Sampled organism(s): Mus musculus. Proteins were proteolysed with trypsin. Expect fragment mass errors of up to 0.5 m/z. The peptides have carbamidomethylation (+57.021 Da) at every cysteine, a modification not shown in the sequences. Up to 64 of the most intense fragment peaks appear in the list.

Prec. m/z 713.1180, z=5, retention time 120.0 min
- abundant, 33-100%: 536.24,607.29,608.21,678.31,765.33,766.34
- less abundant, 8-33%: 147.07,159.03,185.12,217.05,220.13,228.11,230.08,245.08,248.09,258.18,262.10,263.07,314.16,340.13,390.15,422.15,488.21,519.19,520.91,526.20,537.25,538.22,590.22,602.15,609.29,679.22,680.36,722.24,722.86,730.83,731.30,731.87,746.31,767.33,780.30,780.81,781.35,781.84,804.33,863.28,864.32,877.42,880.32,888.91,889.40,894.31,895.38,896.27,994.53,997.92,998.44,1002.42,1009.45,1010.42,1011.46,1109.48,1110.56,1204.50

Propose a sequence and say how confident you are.
CSYDEHAKLVQEVTDFAKTCVADESAANCDK
Certainty: 99%

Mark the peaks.
m/z 147.07: y1
m/z 220.13: a2
m/z 230.08: b2-18
m/z 248.09: b2
m/z 262.10: y2
m/z 422.15: y3
m/z 519.19: y4-17
m/z 526.20: b4
m/z 536.24: y4
m/z 537.25: y4 M+1
m/z 590.22: y5-17 or y11(2+)
m/z 607.29: y5
m/z 608.21: y5 M+1
m/z 678.31: y6
m/z 679.22: y6 M+1
m/z 730.83: b12(2+)
m/z 765.33: y7
m/z 863.28: b7
m/z 894.31: y8
m/z 895.38: y8 M+1
m/z 997.92: b17(2+)
m/z 1002.42: y18(2+)
m/z 1009.45: y9

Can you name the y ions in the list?
y1, y2, y3, y4, y5, y6, y7, y8, y9 and y18.

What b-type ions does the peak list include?
b2, b4, b7, b12 and b17.

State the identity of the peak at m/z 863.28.
At m/z 863.28 the ion is b7, which denotes the first 7 residues (CSYDEHA), charge 1+.